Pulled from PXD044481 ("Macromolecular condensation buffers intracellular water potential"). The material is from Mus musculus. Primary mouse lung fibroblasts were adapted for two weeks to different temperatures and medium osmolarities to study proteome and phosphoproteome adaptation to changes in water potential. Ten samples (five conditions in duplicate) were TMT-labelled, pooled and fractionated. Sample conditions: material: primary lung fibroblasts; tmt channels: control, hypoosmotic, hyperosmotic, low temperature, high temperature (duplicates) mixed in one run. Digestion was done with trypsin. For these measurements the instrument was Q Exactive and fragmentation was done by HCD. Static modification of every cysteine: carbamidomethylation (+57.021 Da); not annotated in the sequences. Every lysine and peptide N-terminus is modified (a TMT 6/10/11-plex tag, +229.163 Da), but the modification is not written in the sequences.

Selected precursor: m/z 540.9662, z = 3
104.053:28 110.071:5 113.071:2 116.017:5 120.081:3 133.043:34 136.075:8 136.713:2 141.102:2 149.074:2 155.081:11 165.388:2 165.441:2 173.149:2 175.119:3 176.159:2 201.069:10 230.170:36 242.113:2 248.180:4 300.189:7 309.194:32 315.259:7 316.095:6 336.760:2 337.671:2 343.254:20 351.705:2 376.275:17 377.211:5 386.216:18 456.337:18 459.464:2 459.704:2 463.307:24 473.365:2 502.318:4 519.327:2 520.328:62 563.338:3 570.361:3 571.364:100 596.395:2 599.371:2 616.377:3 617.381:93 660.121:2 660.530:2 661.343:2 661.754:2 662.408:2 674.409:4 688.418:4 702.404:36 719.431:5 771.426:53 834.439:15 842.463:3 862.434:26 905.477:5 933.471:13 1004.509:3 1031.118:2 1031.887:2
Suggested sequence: ILDMCAAPGSK [0.99]
PTMs: only the fixed ones
Theoretical neutral mass: 1619.8781 Da
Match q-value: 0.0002
Source protein: RNA cytosine C(5)-methyltransferase NSUN2 (Nsun2, Q1HFZ0)
Position in protein: 180-190
Organism: Mus musculus
Neutral mass: 1619.877 Da
Peaks accounted for: y1+ at 376.275, y2+ at 463.307, y3+ at 520.328, y4+ at 617.381, y4++ at 309.194, y5+ at 688.418, b1+ at 343.254, b2+ at 456.337, b3+ at 571.364, b4+ at 702.404, b5+ at 862.434, b6+ at 933.471, b7+ at 1004.509, y3-H2O+ at 502.318, y4-H2O+ at 599.371, y4-H2O++ at 300.189, a1+ at 315.259, a4+ at 674.409, a5+ at 834.439, a6+ at 905.477, int(PG) at 155.081, int(PGS) at 242.113, imm. M at 104.053, imm. C(cam) at 133.043, whole tag at 230.170